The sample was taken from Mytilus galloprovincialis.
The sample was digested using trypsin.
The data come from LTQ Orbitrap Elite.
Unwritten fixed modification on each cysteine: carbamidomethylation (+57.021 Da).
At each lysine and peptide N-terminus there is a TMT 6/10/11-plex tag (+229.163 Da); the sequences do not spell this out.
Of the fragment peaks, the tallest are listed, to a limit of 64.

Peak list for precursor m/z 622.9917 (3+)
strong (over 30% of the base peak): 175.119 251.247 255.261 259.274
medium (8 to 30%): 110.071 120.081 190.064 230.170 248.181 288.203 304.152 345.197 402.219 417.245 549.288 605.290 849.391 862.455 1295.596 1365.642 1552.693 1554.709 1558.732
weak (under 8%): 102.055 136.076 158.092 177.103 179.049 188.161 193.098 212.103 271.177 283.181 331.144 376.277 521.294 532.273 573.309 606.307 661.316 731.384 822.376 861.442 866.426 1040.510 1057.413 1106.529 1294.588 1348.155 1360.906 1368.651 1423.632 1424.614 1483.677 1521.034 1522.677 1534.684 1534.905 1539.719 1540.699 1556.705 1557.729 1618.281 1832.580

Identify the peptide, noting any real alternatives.
* DGFGQDKEDEIR	99%

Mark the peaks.
y1 = 175.119 | whole tag = 230.170 | y2 = 288.203 | b6 = 849.391 | y3 = 417.245 | b1 = 345.197 | b2 = 402.219 | b3 = 549.288 | immonium F = 120.081 | immonium E = 102.055 | y1-NH3 = 158.092 | b4 = 606.307 | y4 = 532.273 | y5 = 661.316 | y2-NH3 = 271.177 | a3 = 521.294

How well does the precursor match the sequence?
Calculation gives m/z 622.9914, hence an error of +0.4 ppm.

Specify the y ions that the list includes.
y1, y2, y3, y4 and y5.

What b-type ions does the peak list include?
b1, b2, b3, b4 and b6.

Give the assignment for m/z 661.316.
You are looking at y5 at m/z 661.316, which corresponds to the last 5 residues (EDEIR), charge 1+.